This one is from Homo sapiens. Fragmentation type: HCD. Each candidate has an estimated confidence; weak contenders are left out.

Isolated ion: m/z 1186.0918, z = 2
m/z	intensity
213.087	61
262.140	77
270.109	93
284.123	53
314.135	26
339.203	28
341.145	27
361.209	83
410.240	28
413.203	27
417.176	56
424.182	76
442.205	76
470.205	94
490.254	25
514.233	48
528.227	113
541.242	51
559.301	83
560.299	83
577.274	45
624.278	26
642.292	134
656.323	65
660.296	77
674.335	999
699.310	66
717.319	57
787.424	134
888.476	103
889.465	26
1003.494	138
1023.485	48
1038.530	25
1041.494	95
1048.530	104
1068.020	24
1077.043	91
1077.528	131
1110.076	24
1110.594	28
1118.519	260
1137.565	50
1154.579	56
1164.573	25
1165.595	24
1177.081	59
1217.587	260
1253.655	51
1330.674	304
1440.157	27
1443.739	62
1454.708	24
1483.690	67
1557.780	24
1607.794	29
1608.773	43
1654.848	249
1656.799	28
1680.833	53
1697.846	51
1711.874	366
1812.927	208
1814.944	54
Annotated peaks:
- 262.140: y2 +DK
- 361.209: y3 +V
- 490.254: y4 +E
- 577.274: y5 +S
- 674.335: y6 +P
- 787.424: y7 +L
- 888.476: y8 +T
- 1003.494: y9 +D
- 1118.519: y10 +D
- 1217.587: y11 +V
- 1330.674: y12 +L
- 1443.739: y13 +I
- 1557.780: y14 +N
- 1654.848: y15 +P
- 1711.874: y16 +G
- 1812.927: y17 +T
- 1048.530: y20++ +PDA
- 1077.043: y21++ +G
- 660.296: b7
- 717.319: b8 +G
- 1041.494: b11 +PNI
- 1154.579: b12 +L
- 1253.655: b13 +V
- 1483.690: b15 +DD
- 1697.846: b17 +TL
- 656.323: y6-H2O
- 1068.020: y21-H2O++
- 470.205: b5-H2O
- 541.242: b6-H2O
- 642.292: b7-H2O
- 699.310: b8-H2O
- 1023.485: b11-H2O
- 1137.565: b12-NH3
- 1680.833: b17-NH3
- 1177.081: precursor-H2O++
- 213.087: internal-PD
- 270.109: internal-GPD
- 284.123: internal-PDA
- 314.135: internal-PSE
- 341.145: internal-GPDA
- 413.203: internal-PSEV
- 417.176: internal-FGPD
- 528.227: internal-PSEVD
Best hit: AFGPDATGPNILVDDTLPSEVDK
Match probability: 99%
Close rivals: none close
Mass error: +4.2 ppm
Taxon: Homo sapiens
Precursor neutral mass: 2370.169 Da
Stretches of unproven order: A1-F2, P4-A6, D22-K23